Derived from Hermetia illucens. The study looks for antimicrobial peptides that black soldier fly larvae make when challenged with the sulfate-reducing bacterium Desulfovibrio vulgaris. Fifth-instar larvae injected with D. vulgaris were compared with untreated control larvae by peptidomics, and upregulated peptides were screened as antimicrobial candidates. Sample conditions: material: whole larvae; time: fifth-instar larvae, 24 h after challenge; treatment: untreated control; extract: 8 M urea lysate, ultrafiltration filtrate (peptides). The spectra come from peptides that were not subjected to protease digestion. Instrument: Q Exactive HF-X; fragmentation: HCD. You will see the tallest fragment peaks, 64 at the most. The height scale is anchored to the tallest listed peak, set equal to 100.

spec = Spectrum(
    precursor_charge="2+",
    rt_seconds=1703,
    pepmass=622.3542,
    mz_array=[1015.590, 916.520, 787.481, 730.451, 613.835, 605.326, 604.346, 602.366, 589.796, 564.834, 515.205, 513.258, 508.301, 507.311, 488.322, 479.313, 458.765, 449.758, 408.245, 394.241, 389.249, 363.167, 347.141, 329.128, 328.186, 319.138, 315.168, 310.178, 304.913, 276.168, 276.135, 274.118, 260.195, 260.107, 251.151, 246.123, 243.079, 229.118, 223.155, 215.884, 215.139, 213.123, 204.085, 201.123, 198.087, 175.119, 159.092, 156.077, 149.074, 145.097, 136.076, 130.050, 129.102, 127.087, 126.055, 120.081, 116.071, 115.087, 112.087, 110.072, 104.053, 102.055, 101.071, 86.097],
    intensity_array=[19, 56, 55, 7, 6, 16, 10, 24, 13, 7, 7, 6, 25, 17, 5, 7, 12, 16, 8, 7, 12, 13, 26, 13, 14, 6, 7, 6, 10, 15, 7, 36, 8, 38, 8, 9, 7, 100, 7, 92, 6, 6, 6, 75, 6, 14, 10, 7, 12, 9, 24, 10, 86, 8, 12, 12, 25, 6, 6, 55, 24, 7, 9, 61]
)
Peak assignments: y1 at 175.119; y2 at 276.168; y3 at 389.249; y4 at 488.322; y5 at 602.366; y6 at 730.451; y7 at 787.481; y7(2+) at 394.241; y8 at 916.520; y8(2+) at 458.765; y9 at 1015.590; y9(2+) at 508.301; y10(2+) at 564.834; b2 at 229.118; b3 at 328.186; y8-H2O(2+) at 449.758; b3-H2O at 310.178; a2 at 201.123; p-NH3(2+) at 613.835; int. IT at 215.139; int. EGK at 315.168; imm. L/I at 86.097; imm. E at 102.055; imm. R-NH3 at 112.087
Sequences that fit:
1. DLVEGKNVITR | 99%
Mods: none
Monoisotopic mass: 1242.6932 Da
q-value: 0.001
Species: Hermetia illucens
Measured neutral mass: 1242.694 Da
Order taken from the database: none